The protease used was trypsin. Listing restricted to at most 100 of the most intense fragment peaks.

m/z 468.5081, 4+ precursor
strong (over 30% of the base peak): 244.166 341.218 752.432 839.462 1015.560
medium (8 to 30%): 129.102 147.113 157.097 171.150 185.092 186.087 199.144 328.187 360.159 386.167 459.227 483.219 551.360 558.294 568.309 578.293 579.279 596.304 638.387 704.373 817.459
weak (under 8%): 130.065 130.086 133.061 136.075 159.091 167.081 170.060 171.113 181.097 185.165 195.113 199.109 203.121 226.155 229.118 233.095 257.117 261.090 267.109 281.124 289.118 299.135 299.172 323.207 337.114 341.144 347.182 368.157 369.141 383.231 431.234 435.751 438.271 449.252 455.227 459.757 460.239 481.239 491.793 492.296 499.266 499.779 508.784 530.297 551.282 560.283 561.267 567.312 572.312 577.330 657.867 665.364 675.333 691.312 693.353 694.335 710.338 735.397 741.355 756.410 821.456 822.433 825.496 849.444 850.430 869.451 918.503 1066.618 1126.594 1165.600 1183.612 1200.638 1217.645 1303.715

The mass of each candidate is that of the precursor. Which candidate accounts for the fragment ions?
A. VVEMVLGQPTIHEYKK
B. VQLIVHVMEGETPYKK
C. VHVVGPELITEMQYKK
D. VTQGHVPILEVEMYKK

Which one? A, VVEMVLGQPTIHEYKK. Match counts for b and y ions: 14 for A, 4 for B, 3 for C and 3 for D.

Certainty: high
What each peak is: 129.102 is y1-H2O, 130.086 is y1-NH3, 136.075 is immonium Y, 147.113 is y1, 171.150 is a2, 199.144 is b2, 299.172 is internal LGQ, 328.187 is b3, 360.159 is internal VEM, 431.234 is a4, 438.271 is y3, 449.252 is internal PTIH, 459.227 is b4, 459.757 is y7²⁺, 481.239 is internal TIHE, 530.297 is a5, 558.294 is b5, 567.312 is y4, 572.312 is y9²⁺, 578.293 is internal PTIHE, 704.373 is y5, 741.355 is internal PTIHEY, 817.459 is y6, 918.503 is y7, 1015.560 is y8, 1126.594 is y9-NH3, 1183.612 is y10-NH3, 1200.638 is y10